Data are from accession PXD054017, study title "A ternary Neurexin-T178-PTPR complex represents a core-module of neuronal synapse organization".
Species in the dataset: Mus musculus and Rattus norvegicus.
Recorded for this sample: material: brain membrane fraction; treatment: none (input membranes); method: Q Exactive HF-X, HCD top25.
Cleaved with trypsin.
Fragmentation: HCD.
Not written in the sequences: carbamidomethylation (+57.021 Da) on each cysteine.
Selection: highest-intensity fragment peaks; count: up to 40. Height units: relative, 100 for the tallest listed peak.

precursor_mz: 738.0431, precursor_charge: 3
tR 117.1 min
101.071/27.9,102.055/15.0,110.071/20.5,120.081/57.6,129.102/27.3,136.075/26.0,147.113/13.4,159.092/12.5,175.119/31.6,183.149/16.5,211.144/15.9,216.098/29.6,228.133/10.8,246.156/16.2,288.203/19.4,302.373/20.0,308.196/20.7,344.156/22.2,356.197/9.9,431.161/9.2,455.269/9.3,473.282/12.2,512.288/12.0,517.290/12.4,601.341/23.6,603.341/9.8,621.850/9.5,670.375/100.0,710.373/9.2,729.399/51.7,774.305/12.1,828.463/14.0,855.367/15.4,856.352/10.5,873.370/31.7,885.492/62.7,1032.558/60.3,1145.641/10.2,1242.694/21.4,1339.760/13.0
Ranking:
1. SQQWEDVPPIFGVQQQVAR [0.99]
Modified residues: none
Formula: C99H150N28O30
Precursor error: +0.1 ppm
Cleavages seen: 14 of 18
Neutral mass: 2211.107 Da
Residues whose order the peaks leave open: S1-Q2, W4-D6, Q16-V17
Interpreted peaks: y1 175.119 | y2 246.156 | y4 473.282 | y5 601.341 | y6 729.399 | y7 828.463 | y8 885.492 | y9 1032.558 | y10 1145.641 | y11 1242.694 | y11++ 621.850 | y12++ 670.375 | b2 216.098 | b3 344.156 | b6 774.305 | b7 873.370 | y4-H2O 455.269 | b7-H2O 855.367 | b7-NH3 856.352 | int PI-CO 183.149 | int PI 211.144 | int VQ 228.133 | int PPI 308.196 | int VQQ 356.197 | int WED 431.161 | int PPIFG 512.288 | immonium Q 101.071 | immonium E 102.055 | immonium F 120.081 | immonium W 159.092